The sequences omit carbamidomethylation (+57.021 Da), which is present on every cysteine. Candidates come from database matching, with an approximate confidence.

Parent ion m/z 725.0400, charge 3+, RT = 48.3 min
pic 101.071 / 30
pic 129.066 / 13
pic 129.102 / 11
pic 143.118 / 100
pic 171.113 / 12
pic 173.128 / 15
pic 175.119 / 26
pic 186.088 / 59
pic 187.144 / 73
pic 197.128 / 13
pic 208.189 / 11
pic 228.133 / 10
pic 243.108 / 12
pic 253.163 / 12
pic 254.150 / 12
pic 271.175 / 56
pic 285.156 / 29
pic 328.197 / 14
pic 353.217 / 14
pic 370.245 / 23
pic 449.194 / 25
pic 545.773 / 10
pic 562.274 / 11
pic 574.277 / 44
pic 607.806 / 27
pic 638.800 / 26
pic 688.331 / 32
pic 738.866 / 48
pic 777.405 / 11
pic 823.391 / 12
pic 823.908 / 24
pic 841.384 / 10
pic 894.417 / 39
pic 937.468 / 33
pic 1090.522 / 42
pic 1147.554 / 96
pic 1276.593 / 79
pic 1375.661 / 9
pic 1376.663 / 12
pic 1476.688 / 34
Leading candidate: GAGIGGLGITVEGPSESKINCR selected as M+1, fairly high, 90%
Modifications: only the fixed ones; Formula: C90H154N28O32S; Intensity explained: 70%; Backbone bonds with an ion: 13 of 21; Neutral mass: 2172.098 Da (M+1 peak); Order taken from the database: G1-A2, G5-L7, G8-I9, P14-E16, S17-K18, N20-C21
Identified fragments: 101.071 a2, 129.066 b2, 143.118 GI-CO internal, 171.113 GI internal, 175.119 y1, 186.088 b3, 228.133 IN internal, 285.156 GIGG internal, 449.194 y3, 545.773 y9++, 562.274 y4, 574.277 y10++, 638.800 y11++, 688.331 y12++, 738.866 y13++, 777.405 y6, 823.908 y15++, 937.468 y18++, 1090.522 y9, 1147.554 y10, 1276.593 y11, 1375.661 y12, 1376.663 y12 13C, 1476.688 y13

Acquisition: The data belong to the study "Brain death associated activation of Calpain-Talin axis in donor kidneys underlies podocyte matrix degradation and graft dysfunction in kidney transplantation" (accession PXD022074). Source species: Homo sapiens. Experimental condition: run type: fraction series; material: kidney cortex biopsy, pooled; fraction: gel slice 03. The protease used was trypsin. Spectra were acquired on Q Exactive HF.